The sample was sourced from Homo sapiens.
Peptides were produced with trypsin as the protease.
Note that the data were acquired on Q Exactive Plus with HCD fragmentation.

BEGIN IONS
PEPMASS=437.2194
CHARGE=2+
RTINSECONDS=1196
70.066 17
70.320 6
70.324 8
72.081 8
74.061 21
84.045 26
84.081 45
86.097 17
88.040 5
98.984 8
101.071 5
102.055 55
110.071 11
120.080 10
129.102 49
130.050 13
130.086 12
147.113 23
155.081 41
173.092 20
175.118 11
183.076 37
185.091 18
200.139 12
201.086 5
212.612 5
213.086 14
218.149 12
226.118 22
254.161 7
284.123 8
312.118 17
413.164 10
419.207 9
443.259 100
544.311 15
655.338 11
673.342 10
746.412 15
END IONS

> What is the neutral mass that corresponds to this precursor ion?
Using (m/z − 1.00728) × 2, the mass is 872.424 Da.

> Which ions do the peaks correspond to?
y1+ +K 147.11, y2+ +A 218.15, y4+ +PQ 443.26, y5+ +T 544.31, y6+ +E 673.34, b2+ +EA 201.09, y1-H2O+ 129.10, y1-NH3+ 130.09, y2-H2O+ 200.14, y6-H2O+ 655.34, b2-H2O+ 183.08, b3-H2O+ 312.12, b4-H2O+ 413.16, a1+ 102.06, a2+ 173.09, int PQ 226.12, immonium P 70.07, immonium T 74.06, immonium E-H2O 84.05, immonium K-NH3 84.08, immonium Q 101.07

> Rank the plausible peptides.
{"EAETPQAK": 0.99}

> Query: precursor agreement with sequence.
Theoretical m/z 437.2193; mass error +0.3 ppm.

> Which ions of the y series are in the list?
y1, y2, y4, y5 and y6.